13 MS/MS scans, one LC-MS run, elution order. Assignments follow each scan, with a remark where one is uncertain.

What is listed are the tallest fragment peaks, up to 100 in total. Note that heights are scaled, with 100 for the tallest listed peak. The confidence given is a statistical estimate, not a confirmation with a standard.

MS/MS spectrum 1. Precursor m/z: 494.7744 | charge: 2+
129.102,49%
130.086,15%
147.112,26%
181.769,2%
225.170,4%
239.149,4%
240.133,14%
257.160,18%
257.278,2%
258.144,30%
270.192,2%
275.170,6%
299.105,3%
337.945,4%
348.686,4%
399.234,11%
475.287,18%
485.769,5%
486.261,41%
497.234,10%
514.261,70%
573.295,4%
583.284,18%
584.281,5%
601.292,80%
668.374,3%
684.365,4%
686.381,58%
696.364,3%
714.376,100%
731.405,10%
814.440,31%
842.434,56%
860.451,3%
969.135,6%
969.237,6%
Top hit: RIEDSLQK - 95%
Fragment ions:
y1-18 129.10
y1-17 130.09
y1 147.11
y2-18 257.16
y2-17 258.14
b2 270.19
y2 275.17
b6-18^2+ 348.69
b3 399.23
y4 475.29
parent-18^2+ 485.77
parent-17^2+ 486.26
b4-17 497.23
b4 514.26
a5 573.30
b5-18 583.28
b5 601.29
a6 686.38
b6-18 696.36
b6 714.38
a7 814.44
b7 842.43

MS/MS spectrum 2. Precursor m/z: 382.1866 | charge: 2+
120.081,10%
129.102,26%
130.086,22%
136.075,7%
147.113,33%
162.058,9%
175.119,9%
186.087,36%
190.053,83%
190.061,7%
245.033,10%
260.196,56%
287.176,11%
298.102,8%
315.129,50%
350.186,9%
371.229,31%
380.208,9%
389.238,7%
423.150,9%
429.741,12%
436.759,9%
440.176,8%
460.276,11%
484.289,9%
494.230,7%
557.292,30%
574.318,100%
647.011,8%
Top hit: no confident match

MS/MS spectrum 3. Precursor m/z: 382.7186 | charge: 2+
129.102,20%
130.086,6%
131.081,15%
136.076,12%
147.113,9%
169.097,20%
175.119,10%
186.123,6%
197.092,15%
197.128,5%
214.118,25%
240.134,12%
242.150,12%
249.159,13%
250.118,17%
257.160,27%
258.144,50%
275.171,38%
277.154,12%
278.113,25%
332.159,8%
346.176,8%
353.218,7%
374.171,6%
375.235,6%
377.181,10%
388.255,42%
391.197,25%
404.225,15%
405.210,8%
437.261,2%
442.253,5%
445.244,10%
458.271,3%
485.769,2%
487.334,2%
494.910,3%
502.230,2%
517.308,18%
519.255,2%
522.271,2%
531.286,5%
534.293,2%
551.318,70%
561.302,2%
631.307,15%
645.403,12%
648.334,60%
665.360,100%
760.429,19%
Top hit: VNFGSLK - 25%
Fragment ions:
y1-18 129.10
y1-17 130.09
y1 147.11
a2 186.12
b2-17 197.09
b2 214.12
int(GSL-18) 240.13
int(GSL) 258.14
int(FGSL) 405.21
y5-17 534.29
y5 551.32
y6-17 648.33
y6 665.36
Likely interfering peptide: SANIDKLTQR [z=3] - y1 175.12, y3 404.23, y4 517.31, y5 645.40, y6 760.43

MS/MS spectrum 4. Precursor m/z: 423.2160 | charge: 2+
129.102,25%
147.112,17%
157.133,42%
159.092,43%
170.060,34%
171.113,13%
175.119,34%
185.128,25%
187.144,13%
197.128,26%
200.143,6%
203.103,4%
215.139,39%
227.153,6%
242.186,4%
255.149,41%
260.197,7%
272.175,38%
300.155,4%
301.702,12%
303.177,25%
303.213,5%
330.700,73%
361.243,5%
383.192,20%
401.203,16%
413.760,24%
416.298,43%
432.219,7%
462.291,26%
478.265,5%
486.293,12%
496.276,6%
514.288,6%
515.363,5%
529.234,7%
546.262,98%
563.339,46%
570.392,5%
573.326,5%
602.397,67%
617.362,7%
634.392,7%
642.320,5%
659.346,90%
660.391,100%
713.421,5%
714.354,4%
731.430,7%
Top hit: unknown

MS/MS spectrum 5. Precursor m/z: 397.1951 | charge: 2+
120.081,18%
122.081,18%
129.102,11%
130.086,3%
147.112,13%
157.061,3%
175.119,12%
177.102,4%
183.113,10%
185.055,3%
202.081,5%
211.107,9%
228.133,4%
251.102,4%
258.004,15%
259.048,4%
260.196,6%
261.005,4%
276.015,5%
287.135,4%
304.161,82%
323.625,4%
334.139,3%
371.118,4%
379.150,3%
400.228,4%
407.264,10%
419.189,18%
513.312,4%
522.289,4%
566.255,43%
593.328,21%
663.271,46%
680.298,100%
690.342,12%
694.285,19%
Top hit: unknown

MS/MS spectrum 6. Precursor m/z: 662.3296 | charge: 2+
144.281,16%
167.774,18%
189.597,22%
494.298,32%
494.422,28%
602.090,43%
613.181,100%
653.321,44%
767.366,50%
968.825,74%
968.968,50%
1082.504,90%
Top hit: QISDIQTAYER - 60%
Fragment ions:
parent-18^2+ 653.32
y6 767.37
y9 1082.50

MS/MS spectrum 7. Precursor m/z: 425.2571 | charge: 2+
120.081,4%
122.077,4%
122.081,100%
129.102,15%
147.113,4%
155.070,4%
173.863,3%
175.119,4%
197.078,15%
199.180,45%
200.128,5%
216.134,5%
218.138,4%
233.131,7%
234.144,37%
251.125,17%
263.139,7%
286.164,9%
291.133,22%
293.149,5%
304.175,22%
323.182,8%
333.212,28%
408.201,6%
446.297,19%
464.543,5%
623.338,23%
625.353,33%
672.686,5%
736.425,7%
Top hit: unassigned

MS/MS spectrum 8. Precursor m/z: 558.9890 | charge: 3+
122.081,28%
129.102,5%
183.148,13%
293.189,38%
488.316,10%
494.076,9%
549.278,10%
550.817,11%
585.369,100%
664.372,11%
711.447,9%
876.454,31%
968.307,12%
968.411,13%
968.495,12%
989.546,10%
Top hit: ILAHTQPDLTPIISR - 90%
Fragment ions:
y5^2+ 293.19
y4 488.32
y5 585.37
b6 664.37
b8 876.45
b9 989.55

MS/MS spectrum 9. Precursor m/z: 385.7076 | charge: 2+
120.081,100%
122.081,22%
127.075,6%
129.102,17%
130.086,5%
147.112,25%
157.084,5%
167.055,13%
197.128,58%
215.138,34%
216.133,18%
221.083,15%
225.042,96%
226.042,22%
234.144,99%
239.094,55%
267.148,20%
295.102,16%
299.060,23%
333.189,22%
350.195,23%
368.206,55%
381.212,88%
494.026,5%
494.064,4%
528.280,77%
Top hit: unknown

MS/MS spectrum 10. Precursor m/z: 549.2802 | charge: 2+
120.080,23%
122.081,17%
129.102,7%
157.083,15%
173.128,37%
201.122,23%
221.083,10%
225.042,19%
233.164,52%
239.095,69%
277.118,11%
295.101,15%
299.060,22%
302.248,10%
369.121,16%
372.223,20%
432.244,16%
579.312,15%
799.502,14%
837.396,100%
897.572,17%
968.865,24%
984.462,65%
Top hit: IFEEFGEVK - 85%
Fragment ions:
immonium F 120.08
y1-18 129.10
a2 233.16
int(FE) 277.12
y4 432.24
y5 579.31
y7 837.40
y8 984.46

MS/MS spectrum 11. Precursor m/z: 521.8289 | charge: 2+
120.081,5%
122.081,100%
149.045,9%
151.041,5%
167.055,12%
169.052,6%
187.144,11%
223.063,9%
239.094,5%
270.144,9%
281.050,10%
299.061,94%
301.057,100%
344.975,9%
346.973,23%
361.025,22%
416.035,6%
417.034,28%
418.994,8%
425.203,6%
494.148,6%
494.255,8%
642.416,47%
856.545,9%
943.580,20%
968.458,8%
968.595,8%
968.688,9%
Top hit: no peptide assigned

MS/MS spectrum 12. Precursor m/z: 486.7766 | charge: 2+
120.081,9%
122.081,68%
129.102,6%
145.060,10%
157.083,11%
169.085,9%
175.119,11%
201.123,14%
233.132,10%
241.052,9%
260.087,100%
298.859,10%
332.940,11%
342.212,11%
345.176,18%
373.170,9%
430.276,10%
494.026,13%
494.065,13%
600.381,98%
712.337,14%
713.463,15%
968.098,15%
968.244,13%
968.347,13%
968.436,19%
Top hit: SGDLLGALAR - 90%
Fragment ions:
b2 145.06
y1 175.12
b3 260.09
y3-17 342.21
a4 345.18
b4 373.17
y4 430.28
y6 600.38
y7 713.46

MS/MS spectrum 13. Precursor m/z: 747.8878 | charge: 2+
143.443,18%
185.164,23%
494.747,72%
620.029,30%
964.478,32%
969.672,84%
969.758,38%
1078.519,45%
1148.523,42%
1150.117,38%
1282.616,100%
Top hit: IVGFNADSQQFLR - 90%
Fragment ions:
a2 185.16
y8 964.48
y9 1078.52
y11 1282.62

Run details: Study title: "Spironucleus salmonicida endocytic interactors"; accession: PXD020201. Derived from Spironucleus salmonicida. Recorded for this sample: extract: native anti-HA co-immunoprecipitation eluate. The protein sample was treated with trypsin for digestion. Instrument used: Orbitrap Fusion Lumos.